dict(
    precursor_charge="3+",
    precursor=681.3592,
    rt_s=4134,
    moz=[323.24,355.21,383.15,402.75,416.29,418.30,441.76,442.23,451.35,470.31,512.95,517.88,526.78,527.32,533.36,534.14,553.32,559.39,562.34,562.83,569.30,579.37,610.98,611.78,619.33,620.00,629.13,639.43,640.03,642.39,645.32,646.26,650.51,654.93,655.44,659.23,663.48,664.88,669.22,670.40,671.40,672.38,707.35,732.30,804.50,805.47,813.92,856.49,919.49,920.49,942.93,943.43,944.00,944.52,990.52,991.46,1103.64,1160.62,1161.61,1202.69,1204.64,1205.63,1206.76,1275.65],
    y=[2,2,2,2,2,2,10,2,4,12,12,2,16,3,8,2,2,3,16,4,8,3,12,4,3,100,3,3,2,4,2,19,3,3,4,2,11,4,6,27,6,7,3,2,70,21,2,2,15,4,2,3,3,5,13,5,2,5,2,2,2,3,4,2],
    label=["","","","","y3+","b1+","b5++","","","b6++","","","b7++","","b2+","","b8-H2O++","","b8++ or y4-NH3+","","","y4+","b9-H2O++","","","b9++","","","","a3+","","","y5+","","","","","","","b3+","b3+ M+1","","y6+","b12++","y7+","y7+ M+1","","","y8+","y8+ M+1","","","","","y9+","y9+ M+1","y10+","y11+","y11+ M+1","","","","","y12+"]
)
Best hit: [TMTpro]-IDHPDGLADPGAYLQR (0.99)
Formula: C84[13C]7H141N23[15N]2O28
Calculated monoisotopic mass: 2041.0553 Da
Precursor error: +0.2 ppm
Share of listed intensity explained: 71%
Cleavages seen: 13 of 15
Organism: Streptomyces formicae
Neutral mass: 2041.056 Da

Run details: Sample source (organism): Streptomyces formicae. Recorded for this sample: material: whole-cell biomass; medium: SFM agar; time: 5 days growth. Enzyme: trypsin. How were the spectra acquired? On Orbitrap Eclipse, using CID. Expect fragment mass errors of up to 0.5 m/z.